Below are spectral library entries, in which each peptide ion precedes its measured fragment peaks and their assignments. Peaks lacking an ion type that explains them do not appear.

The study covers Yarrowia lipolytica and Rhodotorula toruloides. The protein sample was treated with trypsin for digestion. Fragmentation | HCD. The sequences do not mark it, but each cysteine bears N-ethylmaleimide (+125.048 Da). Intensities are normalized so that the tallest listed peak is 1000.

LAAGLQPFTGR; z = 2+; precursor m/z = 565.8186
[577.308, 1000] "y5"
[946.507, 389] "y9"
[705.367, 381] "y6"
[875.471, 317] "y8"
[185.127, 228] "b2"
[157.132, 150] "a2"
[313.186, 132] "b4"
[398.275, 106] "a5"
[818.450, 102] "y7"
[1017.544, 98] "y10"
[242.149, 96] "internal LQ"
[426.270, 84] "b5"
[688.340, 75] "y6-NH3"
[554.328, 74] "b6"
[370.207, 74] "internal AGLQ"
[473.758, 63] "y9^2"
[285.191, 60] "a4"
[256.164, 54] "b3"
[232.139, 41] "y2"
[344.181, 37] "y6-H2O^2"
[687.356, 33] "y6-H2O"
[333.187, 32] "y3"
[526.333, 30] "a6"
[299.170, 28] "internal GLQ"
[480.255, 25] "y4"
[353.185, 24] "y6^2"
[200.102, 23] "internal AAG"
[556.813, 22] "p-H2O^2"
[929.479, 17] "y9-NH3"
[175.118, 16] "y1"
[560.282, 16] "y5-NH3"
[396.223, 15] "internal GLQP"
[858.446, 15] "y8-NH3"
[171.112, 14] "internal GL"
[143.117, 14] "internal GL-CO"
[536.317, 14] "b6-H2O"
Est. probability: 99%

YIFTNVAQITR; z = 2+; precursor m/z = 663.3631
[1049.572, 1000] "y9"
[249.158, 654] "a2"
[588.345, 404] "y5"
[902.504, 371] "y8"
[801.455, 287] "y7"
[277.153, 277] "b2"
[136.074, 250] "imm. Y"
[120.080, 198] "imm. F"
[687.414, 150] "y6"
[516.284, 86] "y9-H2O^2"
[276.164, 83] "y2"
[517.307, 74] "y4"
[175.119, 65] "y1"
[525.288, 65] "y9^2"
[389.250, 52] "y3"
[1031.558, 50] "y9-H2O"
[654.358, 42] "p-H2O^2"
Est. probability: 99%